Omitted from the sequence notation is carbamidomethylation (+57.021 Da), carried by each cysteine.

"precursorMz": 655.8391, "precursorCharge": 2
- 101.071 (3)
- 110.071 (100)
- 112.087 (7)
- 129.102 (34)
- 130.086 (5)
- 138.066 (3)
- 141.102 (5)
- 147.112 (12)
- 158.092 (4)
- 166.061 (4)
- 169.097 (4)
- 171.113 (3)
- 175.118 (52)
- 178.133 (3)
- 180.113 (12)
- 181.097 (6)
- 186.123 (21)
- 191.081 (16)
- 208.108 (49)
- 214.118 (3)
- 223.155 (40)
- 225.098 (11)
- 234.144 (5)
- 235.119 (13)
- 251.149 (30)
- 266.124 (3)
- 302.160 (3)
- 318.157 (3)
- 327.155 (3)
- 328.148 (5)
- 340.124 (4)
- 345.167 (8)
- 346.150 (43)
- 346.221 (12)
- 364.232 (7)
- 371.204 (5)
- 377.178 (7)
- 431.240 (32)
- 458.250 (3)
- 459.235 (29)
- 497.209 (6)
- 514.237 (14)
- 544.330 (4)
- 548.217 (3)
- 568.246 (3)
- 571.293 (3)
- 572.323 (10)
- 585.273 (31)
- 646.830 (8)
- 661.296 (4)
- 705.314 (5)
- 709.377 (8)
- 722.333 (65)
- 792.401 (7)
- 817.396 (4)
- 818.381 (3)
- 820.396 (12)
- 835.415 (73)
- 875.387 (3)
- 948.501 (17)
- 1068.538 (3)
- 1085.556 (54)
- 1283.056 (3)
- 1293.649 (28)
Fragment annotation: y1+ = 175.118; y3+ = 377.178; y4+ = 514.237; y5+ = 585.273; y6+ = 722.333; y7+ = 835.415; y8+ = 948.501; y9+ = 1085.556; y1-NH3+ = 158.092; y4-NH3+ = 497.209; y5-NH3+ = 568.246; y9-NH3+ = 1068.538; b2-H2O+ = 208.108; b3-H2O+ = 345.167; b3-NH3+ = 346.150; b4-H2O+ = 458.250; b4-NH3+ = 459.235; b5-NH3+ = 572.323; b6-NH3+ = 709.377; a1+ = 101.071; precursor-H2O++ = 646.830; int. HI-CO = 223.155; int. HS = 225.098; int. PH = 235.119; int. HI = 251.149; int. HSD = 340.124; int. HII = 364.232; imm(H) = 110.071; imm(R-NH3) = 112.087
Proposed peptides:
1) QPHIIHAHSDR	99%
PTMs: none
Formula: C56H87N21O16
Calculated monoisotopic mass: 1309.6640 Da
Mass error: -0.2 ppm
Share of listed intensity explained: 72%
Cleavages seen: 8 of 10
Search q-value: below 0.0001
Precursor neutral mass: 1309.664 Da
Stretches of unproven order: Q1-P2, S9-D10

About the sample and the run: Source species: Schistosoma mansoni. The sample: material: male head; time: adult, 45 days after mouse infection; sex: male. Digestion: trypsin.